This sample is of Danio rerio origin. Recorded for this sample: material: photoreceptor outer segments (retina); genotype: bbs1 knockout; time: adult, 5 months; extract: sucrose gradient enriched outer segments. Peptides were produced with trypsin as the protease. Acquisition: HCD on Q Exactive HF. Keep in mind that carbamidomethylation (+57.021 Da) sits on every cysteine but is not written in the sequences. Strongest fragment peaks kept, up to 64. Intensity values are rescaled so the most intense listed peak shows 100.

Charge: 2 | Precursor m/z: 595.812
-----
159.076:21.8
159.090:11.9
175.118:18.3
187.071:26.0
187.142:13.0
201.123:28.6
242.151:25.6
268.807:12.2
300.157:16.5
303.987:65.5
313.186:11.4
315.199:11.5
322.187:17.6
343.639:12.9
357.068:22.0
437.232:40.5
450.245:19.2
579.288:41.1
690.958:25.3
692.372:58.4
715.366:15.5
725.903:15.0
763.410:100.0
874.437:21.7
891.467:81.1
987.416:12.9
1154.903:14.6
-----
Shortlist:
1. DAIQALEQFR (confident)
Mods: none
Backbone bonds with an ion: 8 of 9
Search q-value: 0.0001
Precursor neutral mass: 1189.609 Da
Order not fixed by the main ion series: D1-A2
Labelled peaks:
-----
159.076:21.8 [a2]
159.090:11.9 [unknown]
175.118:18.3 [y1]
187.071:26.0 [b2]
187.142:13.0 [unknown]
201.123:28.6 [unknown]
242.151:25.6 [IQ internal]
268.807:12.2 [unknown]
300.157:16.5 [b3]
303.987:65.5 [unknown]
313.186:11.4 [AIQ internal]
315.199:11.5 [unknown]
322.187:17.6 [y2]
343.639:12.9 [unknown]
357.068:22.0 [unknown]
437.232:40.5 [y7-H2O²⁺]
450.245:19.2 [y3]
579.288:41.1 [y4]
690.958:25.3 [unknown]
692.372:58.4 [y5]
715.366:15.5 [unknown]
725.903:15.0 [unknown]
763.410:100.0 [y6]
874.437:21.7 [y7-NH3]
891.467:81.1 [y7]
987.416:12.9 [unknown]
1154.903:14.6 [unknown]
-----